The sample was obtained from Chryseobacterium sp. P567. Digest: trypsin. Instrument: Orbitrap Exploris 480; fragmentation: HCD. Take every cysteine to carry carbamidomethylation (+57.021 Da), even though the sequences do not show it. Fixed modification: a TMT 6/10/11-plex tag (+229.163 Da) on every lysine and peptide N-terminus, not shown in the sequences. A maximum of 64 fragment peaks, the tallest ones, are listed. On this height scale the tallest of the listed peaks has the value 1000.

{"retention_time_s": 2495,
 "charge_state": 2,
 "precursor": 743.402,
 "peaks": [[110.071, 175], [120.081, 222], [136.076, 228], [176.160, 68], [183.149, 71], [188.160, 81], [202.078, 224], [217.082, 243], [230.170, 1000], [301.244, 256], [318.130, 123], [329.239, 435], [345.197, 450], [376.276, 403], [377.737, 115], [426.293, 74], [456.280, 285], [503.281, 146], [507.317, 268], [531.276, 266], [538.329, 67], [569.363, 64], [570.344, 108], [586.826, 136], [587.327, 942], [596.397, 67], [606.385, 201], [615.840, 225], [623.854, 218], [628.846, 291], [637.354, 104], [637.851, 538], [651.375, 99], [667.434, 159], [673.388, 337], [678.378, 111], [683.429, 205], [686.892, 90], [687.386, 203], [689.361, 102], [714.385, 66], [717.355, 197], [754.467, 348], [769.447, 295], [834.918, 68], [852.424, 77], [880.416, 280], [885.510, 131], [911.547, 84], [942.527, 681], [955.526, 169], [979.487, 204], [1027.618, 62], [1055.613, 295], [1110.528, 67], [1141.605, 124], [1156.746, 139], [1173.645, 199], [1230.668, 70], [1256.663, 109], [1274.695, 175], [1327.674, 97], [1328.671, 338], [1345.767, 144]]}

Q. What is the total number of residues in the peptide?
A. Peptide length = 7 residues.

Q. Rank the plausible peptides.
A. DWWYVMK
Estimated probability: 99%
Next best: none found

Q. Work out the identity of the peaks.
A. 230.170 whole tag | 345.197 b1 | 376.276 y1 | 769.447 y4 | 880.416 b4 | 507.317 y2 | 531.276 b2 | 136.076 immonium Y | 979.487 b5 | 606.385 y3 | 717.355 b3 | 955.526 y5 | 503.281 a2 | 1141.605 y6 | 689.361 a3 | 852.424 a4 | 1110.528 b6

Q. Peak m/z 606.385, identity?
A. m/z 606.385 represents y3, namely the last 3 residues (VMK), charge 1+.

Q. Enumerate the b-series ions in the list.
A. b1, b2, b3, b4, b5 and b6.

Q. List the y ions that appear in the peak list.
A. y1, y2, y3, y4, y5 and y6.

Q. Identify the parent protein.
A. Magnesium transporter MgtE (mgtE, A0A411DQK1, Chryseobacterium indologenes), residues 329 to 335.